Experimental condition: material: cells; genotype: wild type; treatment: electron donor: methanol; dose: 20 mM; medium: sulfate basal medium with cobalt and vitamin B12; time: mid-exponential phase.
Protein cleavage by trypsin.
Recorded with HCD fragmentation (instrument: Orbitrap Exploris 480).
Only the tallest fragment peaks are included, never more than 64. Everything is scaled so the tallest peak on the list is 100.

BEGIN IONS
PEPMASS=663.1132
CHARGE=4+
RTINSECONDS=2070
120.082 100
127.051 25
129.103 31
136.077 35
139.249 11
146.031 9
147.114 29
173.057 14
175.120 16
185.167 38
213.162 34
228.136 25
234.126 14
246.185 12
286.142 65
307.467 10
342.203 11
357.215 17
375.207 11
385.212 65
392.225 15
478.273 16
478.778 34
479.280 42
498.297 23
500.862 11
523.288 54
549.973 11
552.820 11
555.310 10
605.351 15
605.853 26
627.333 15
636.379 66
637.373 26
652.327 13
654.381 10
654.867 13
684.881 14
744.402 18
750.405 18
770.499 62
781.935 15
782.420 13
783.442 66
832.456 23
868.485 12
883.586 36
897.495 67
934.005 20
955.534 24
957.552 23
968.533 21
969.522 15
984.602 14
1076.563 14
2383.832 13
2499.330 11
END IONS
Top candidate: GDIVIELDKEKAPATTANFLNYVK
Match confidence: secure, 99%
Theoretical neutral mass: 2648.4061 Da
Share of listed intensity explained: 61%
Bonds covered: 12 of 23
Explained peaks:
imm F 120.082
y7 897.495
y6 783.442
y5 636.379
b3 286.142
b4 385.212
y4 523.288
int(IV-CO) 185.167
imm Y 136.077
int(IV) 213.162
y1-H2O 129.103
y1 147.114
int(LN) 228.136
b16-H2O++ 832.456
b5 498.297
y8 968.533
b18++ 934.005
a4 357.215
b6 627.333
y6++ 392.225
b15-H2O++ 781.935
b2 173.057
y19++ 1076.563
b15-NH3++ 782.420
y2 246.185
int(VIE) 342.203
int(NFL) 375.207